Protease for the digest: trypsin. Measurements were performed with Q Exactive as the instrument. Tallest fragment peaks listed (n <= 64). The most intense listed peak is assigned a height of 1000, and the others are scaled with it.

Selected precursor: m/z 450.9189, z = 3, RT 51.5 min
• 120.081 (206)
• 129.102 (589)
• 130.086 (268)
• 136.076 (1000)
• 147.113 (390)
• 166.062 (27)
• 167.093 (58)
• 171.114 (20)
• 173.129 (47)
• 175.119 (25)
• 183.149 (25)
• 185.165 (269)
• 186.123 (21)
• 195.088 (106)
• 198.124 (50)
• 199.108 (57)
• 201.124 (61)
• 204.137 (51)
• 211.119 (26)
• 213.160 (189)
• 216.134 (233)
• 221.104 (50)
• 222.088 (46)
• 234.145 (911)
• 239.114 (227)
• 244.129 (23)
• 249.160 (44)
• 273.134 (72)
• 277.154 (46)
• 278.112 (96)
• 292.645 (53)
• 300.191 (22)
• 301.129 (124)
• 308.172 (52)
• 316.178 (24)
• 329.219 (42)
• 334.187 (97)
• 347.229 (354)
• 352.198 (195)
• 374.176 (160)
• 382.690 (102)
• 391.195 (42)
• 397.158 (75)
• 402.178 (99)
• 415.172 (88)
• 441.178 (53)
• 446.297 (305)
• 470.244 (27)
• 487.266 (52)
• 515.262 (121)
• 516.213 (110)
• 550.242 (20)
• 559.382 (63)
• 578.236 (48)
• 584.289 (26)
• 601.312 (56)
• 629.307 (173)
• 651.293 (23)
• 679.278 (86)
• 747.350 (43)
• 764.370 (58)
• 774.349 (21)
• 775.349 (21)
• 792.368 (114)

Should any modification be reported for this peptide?
No modification to report.

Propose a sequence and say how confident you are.
ITHYNYLVLSK [0.99]

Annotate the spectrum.
129.102 -> y1-H2O, 130.086 -> y1-NH3, 136.076 -> Y immonium, 147.113 -> y1, 173.129 -> int(LS-CO), 185.165 -> int(LV-CO), 201.124 -> int(LS), 211.119 -> int(TH-CO), 213.160 -> int(LV), 216.134 -> y2-H2O, 221.104 -> int(TH-H2O), 234.145 -> y2, 239.114 -> int(TH), 249.160 -> int(YL-CO), 273.134 -> int(HY-CO), 277.154 -> int(YL), 278.112 -> int(YN), 300.191 -> int(VLS), 301.129 -> int(HY), 329.219 -> y3-H2O, 334.187 -> b3-H2O, 347.229 -> y3, 352.198 -> b3, 391.195 -> int(NYL), 402.178 -> int(THY), 415.172 -> int(HYN), 441.178 -> int(YNY), 446.297 -> y4, 487.266 -> a4, 515.262 -> b4, 559.382 -> y5, 578.236 -> int(HYNY), 601.312 -> a5, 629.307 -> b5, 764.370 -> a6, 775.349 -> b6-NH3, 792.368 -> b6

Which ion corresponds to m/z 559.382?
Ion: y5. m/z: 559.382. Corresponds to the last 5 residues (LVLSK), charge 1+.

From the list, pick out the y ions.
y1, y2, y3, y4 and y5.

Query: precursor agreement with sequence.
The computed m/z is 450.9187; the error is therefore +0.4 ppm.